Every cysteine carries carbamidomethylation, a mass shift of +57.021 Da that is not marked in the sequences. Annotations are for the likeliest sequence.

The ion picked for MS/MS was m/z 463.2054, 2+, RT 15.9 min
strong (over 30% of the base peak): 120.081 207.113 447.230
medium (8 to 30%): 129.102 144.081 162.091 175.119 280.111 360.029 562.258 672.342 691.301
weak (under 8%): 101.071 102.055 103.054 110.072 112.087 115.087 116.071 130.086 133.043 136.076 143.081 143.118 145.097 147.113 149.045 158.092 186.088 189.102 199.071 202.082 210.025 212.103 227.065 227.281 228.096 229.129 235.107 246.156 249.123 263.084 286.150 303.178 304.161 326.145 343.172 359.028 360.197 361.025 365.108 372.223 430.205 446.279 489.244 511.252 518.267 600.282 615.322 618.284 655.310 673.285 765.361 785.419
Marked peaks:
175.12  y1 +R
246.16  y2 +A
360.20  y3 +N
447.23  y4 +S
562.26  y5 +D
691.30  y6 +E
235.11  b2 +SF
158.09  y1-17
229.13  y2-17
343.17  y3-17
430.21  y4-17
673.29  y6-18
207.11  a2
186.09  NA internal
202.08  SN internal
102.06  Imm-E
112.09  Imm-R-17
120.08  Imm-F
Putative peptide: SFEDSNAR [almost certain]
Modified residues: none; Molecular formula: C37H56N12O16; Monoisotopic mass: 924.3937 Da; Explained intensity: 59%; Cleavages seen: 6 of 7; Protein: Neither inactivation nor afterpotential protein C (ninaC, P10676); Protein positions: 1468-1475; Taxon: Drosophila melanogaster; Observed mass: 924.396 Da; Residues the ladder does not order: S1-F2

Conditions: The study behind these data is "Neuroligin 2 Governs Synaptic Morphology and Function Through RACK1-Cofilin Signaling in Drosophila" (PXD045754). Origin (species): Drosophila melanogaster. Proteins were subjected to digestion with trypsin. Which instrument and fragmentation? Q Exactive and HCD.